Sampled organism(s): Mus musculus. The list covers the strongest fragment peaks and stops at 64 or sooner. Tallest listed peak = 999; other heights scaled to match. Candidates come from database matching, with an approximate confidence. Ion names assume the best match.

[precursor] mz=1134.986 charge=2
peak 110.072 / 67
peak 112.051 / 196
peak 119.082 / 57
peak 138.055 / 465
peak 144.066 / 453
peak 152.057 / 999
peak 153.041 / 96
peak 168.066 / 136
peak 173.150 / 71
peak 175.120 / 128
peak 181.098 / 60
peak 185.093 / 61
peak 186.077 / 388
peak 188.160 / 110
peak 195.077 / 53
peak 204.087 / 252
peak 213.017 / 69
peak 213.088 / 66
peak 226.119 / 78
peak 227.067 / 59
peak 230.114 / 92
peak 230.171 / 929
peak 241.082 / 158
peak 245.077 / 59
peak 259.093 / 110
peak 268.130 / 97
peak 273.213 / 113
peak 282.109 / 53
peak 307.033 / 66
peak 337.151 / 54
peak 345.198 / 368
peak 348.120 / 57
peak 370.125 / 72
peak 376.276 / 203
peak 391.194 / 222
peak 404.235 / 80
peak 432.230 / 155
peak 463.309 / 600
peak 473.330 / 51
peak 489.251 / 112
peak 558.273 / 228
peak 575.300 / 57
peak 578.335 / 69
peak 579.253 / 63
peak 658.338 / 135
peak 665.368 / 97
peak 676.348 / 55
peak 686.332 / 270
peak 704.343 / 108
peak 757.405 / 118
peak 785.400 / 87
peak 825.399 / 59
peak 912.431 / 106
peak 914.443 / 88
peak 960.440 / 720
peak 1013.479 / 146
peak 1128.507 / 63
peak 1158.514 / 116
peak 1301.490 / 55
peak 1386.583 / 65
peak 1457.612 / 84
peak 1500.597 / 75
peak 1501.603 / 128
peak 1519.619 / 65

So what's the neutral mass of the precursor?
It is 2267.957 Da, since (m/z − 1.00728) × 2 gives that value.

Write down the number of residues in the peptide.
Residues: 16.

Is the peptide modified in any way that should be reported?
Yes, it has a TMT 6/10/11-plex tag on the N-terminus, phosphorylation on S4, carbamidomethylation on C12 and a TMT 6/10/11-plex tag on K16.

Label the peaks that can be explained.
y1 +K(tmt): 376.276
y2 +S: 463.309
y3 +D: 578.335
y4 +S: 665.368
y5 +C(cam): 825.399
y6 +S: 912.431
y7 +T: 1013.479
y8 +D: 1128.507
y10 +EE: 1386.583
b1 +(tmt)-D: 345.198
b2 +S: 432.230
b3 +G: 489.251
b4-98: 558.273
b5-98: 686.332
b6-98: 785.400
b7-98: 914.443
b9-98: 1158.514
a2: 404.235
tag ion: 230.171

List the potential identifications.
(tmt)-DSGS(ph)QVEEDTSC(cam)SDSK(tmt) (almost certain, 99%)

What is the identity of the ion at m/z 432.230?
The identity of the m/z 432.230 peak is b2: the first 2 residues (DS), charge 1+.

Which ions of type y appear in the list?
y1, y2, y3, y4, y5, y6, y7, y8 and y10.

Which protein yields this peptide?
3',5'-cyclic-AMP phosphodiesterase 4D (Pde4d, Q01063), residues 690 to 705.